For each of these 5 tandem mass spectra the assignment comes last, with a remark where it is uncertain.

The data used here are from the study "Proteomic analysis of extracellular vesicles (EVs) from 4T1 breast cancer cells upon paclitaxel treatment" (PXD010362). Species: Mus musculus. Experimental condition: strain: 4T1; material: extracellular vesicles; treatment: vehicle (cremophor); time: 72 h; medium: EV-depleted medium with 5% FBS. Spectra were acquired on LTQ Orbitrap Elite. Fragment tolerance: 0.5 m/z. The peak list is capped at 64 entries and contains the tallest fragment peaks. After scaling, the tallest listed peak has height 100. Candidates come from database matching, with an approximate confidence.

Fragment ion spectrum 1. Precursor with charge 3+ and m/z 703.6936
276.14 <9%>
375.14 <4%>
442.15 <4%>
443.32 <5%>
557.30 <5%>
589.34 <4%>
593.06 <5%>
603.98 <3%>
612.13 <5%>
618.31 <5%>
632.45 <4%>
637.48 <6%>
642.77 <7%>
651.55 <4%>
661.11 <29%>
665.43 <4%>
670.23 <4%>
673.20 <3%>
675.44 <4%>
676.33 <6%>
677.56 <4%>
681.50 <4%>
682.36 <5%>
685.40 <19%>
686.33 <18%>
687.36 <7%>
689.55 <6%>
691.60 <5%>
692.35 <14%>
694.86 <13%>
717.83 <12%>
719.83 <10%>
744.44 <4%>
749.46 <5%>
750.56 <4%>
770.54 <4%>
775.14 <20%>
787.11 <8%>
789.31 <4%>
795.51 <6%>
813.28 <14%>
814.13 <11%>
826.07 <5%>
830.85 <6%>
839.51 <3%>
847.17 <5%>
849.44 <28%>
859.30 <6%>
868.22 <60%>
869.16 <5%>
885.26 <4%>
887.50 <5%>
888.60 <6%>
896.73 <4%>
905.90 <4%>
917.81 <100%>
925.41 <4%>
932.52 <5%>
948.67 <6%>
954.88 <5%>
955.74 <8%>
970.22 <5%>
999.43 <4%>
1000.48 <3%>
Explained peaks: no ion series assigned
Top hit: unidentified

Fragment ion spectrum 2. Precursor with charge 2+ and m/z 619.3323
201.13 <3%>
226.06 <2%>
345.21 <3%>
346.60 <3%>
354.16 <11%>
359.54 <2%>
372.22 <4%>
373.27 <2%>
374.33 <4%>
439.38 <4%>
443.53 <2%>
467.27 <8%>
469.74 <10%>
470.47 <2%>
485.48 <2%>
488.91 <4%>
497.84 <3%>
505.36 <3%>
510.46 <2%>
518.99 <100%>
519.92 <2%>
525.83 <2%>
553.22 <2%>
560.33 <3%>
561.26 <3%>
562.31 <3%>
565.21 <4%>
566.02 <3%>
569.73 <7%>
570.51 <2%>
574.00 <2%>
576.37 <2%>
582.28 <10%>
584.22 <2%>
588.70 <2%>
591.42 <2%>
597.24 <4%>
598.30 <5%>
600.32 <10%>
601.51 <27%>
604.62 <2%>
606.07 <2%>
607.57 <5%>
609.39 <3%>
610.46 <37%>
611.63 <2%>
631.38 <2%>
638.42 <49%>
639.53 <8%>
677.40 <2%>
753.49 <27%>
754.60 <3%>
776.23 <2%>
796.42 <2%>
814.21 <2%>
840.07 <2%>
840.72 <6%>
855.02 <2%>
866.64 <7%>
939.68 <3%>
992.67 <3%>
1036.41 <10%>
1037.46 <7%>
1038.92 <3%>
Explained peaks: no ion series assigned
Top hit: no peptide assigned

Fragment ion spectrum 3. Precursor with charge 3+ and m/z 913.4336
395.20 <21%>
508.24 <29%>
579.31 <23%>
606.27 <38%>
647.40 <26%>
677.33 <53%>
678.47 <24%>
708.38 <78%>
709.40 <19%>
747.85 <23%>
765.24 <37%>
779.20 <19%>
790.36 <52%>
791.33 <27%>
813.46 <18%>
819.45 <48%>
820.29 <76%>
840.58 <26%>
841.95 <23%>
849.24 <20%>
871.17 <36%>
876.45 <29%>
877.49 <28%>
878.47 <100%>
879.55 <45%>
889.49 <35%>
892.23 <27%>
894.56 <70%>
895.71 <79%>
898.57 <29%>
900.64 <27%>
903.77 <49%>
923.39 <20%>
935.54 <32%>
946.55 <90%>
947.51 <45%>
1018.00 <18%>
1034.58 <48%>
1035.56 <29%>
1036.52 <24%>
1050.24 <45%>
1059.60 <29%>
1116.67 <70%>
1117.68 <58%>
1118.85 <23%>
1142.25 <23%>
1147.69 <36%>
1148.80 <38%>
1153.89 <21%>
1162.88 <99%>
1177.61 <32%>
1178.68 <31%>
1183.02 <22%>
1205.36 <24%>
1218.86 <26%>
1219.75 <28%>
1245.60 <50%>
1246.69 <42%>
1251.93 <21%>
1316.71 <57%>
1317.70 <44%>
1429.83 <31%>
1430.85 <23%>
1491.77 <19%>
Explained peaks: no ion series assigned
Top hit: unidentified

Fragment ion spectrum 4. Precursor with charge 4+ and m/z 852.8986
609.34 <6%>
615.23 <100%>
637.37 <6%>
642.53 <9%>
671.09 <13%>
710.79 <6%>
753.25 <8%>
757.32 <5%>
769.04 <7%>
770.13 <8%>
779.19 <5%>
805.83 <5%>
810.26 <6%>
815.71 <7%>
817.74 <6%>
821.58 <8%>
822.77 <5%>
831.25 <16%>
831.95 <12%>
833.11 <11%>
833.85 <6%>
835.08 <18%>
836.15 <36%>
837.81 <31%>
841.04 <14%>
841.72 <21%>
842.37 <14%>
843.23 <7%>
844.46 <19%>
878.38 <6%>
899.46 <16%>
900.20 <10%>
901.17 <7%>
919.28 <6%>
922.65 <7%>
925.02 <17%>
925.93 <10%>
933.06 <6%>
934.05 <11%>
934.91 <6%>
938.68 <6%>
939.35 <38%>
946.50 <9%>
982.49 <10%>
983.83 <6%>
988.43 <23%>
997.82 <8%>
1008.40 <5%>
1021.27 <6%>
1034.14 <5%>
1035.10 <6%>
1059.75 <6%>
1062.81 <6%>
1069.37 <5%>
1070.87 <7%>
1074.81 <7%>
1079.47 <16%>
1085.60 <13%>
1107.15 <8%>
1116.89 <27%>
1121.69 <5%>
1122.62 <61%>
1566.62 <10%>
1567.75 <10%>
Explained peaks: no ion series assigned
Top hit: unknown

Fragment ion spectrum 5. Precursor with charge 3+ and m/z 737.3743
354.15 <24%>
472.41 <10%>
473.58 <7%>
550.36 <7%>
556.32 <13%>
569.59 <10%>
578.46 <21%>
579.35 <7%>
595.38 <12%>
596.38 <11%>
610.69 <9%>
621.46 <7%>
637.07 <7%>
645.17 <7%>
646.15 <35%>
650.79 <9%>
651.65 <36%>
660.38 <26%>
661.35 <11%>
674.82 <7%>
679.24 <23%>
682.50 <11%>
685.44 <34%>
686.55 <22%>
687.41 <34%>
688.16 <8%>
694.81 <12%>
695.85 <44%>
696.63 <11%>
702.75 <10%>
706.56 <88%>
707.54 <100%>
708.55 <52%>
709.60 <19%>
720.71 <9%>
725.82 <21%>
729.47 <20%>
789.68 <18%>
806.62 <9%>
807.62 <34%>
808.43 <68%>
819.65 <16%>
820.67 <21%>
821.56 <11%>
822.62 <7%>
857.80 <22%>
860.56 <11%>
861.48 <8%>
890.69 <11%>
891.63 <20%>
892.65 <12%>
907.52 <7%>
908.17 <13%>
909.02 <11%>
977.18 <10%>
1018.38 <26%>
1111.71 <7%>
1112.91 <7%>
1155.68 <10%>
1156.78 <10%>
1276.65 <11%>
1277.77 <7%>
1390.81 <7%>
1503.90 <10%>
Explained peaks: no ion series assigned
Top hit: no reliable match